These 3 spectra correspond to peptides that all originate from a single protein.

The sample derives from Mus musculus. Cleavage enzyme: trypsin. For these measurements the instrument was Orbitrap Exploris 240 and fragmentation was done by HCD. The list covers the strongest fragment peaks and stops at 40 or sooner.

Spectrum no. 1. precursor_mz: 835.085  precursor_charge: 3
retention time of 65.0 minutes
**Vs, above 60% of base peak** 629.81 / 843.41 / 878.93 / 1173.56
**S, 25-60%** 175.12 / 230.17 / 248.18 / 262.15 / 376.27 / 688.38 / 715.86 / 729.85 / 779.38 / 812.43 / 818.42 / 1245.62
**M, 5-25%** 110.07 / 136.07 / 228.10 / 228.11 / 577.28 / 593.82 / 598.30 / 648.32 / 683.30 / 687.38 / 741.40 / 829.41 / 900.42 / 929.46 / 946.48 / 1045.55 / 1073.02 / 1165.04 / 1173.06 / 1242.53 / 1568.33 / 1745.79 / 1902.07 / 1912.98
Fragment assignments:
mz,ion
175.12,y1
230.17,intact tag
262.15,y2
577.28,y5
629.81,b9++
648.32,y6
729.85,b11++
741.40,b5-NH3
779.38,b12++
812.43,b6-NH3
818.42,y8
829.41,parent-NH3+++
843.41,b13++
878.93,b14++
929.46,y9-NH3
946.48,y9
1045.55,y10
1073.02,y20++
1245.62,y12
Rank 1: [+229.1629]-EVSGRAWQDAEVQAVASVESR
Estimated confidence: 99%

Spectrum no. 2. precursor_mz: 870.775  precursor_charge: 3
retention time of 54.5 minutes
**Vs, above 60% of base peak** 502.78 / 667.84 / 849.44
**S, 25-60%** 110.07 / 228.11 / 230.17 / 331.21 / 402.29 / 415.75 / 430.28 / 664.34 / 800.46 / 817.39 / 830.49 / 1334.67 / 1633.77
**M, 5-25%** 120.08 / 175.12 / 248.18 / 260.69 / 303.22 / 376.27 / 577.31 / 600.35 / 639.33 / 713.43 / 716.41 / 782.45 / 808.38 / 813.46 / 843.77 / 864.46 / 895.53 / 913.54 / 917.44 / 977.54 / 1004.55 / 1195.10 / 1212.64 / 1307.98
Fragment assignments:
mz,ion
175.12,y1
230.17,intact tag
303.22,a1
331.21,b1
402.29,a2
415.75,y6++
430.28,b2
502.78,y8++
577.31,b3
600.35,b4-CH4SO
639.33,y11++
664.34,b4
667.84,y12++
713.43,b5-CH4SO
716.41,y5-NH3
800.46,b6-CH4SO
808.38,y15-H2O++
813.46,y6-NH3
817.39,y15++
830.49,y6
849.44,parent-CH4SO+++
864.46,b6
913.54,b7-CH4SO
917.44,y17++
977.54,b7
1004.55,y8
1212.64,b10-CH4SO
1334.67,y12
1633.77,y15
Rank 1: [+229.1629]-TVM[+15.9949]SLSLPSDGTGDSSPGSGK[+229.1629]R
Estimated confidence: 99%

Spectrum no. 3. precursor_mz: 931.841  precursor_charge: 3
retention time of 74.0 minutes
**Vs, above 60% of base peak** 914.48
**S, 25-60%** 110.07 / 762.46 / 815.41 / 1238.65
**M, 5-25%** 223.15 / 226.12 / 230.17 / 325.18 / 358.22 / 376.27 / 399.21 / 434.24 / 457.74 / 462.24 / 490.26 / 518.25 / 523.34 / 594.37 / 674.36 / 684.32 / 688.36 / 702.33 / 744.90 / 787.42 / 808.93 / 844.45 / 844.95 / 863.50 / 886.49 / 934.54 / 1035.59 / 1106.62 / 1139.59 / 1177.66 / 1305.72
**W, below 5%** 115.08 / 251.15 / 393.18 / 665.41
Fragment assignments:
mz,ion
110.07,immonium H
223.15,int HI-CO
226.12,int PQ
230.17,intact tag
251.15,int HI
325.18,int VPQ
358.22,b1
376.27,y1
462.24,int PQVH
490.26,a2
518.25,b2
523.34,y2
594.37,y3
665.41,y4
684.32,b4-H2O
688.36,b10++
702.33,b4
744.90,b11++
762.46,y5
787.42,a5
808.93,b12++
815.41,b5
844.45,b13++
844.95,b13++ 13C
863.50,y6
886.49,a6
914.48,b6
934.54,y7
1035.59,y8
1106.62,y9
1139.59,b8
1177.66,y10
1238.65,b9
1305.72,y11
Rank 1: [+229.1629]-QC[+57.0215]PSIVPQVHIQAATATPAAFK[+229.1629]
Estimated confidence: 99%

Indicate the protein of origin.
G protein-regulated inducer of neurite outgrowth 3 (Gprin3, Q8BWS5).

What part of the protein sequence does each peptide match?
EVSGRAWQDAEVQAVASVESR (302-322), QCPSIVPQVHIQAATATPAAFK (378-399), TVMSLSLPSDGTGDSSPGSGKR (590-611).

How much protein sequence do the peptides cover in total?
65 of 763 residues covered (9%).